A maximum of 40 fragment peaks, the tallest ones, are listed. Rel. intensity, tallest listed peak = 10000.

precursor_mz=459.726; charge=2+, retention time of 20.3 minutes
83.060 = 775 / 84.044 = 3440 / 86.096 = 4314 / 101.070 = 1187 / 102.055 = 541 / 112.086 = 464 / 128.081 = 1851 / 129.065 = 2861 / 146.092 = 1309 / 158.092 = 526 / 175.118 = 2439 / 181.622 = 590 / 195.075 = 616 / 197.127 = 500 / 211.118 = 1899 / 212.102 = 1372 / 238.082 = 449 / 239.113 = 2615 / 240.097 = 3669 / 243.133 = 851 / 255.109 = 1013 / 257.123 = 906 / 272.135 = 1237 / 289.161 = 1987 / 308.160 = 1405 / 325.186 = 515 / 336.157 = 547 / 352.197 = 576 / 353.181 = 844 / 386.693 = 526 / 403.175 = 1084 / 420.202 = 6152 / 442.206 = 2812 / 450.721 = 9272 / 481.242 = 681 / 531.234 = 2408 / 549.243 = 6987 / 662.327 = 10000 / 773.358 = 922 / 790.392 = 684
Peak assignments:
Imm-E-H2O 84.044
Imm-L/I 86.096
a1 101.070
Imm-E 102.055
Imm-R-NH3 112.086
y1-NH3 158.092
y1 175.118
b2-H2O 239.113
b2-NH3 240.097
internal LE 243.133
b2 257.123
y2-NH3 272.135
y2 289.161
b3-H2O 352.197
b3-NH3 353.181
y6-H2O²⁺ 386.693
y3-NH3 403.175
y3 420.202
precursor-H2O²⁺ 450.721
b4-H2O 481.242
y4-H2O 531.234
y4 549.243
y5 662.327
y6-NH3 773.358
y6 790.392
Possible sequences:
1) QQLEMNR, 0.99
Monoisotopic mass: 917.4389 Da | Share of listed intensity explained: 78% | Cleavages seen: 6 of 6 | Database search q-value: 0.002 | Measured neutral mass: 917.437 Da | Specificity: one end was not made by the enzyme

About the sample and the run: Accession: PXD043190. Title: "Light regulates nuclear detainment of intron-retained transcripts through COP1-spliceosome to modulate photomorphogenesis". The sample is from Arabidopsis thaliana. Sample details: genotype: DCS3 overexpression (HA tag); treatment: immunoprecipitation bait DCS3 (HA tag). The peptides result from digestion with trypsin. How were the spectra acquired? On Orbitrap Fusion, using HCD.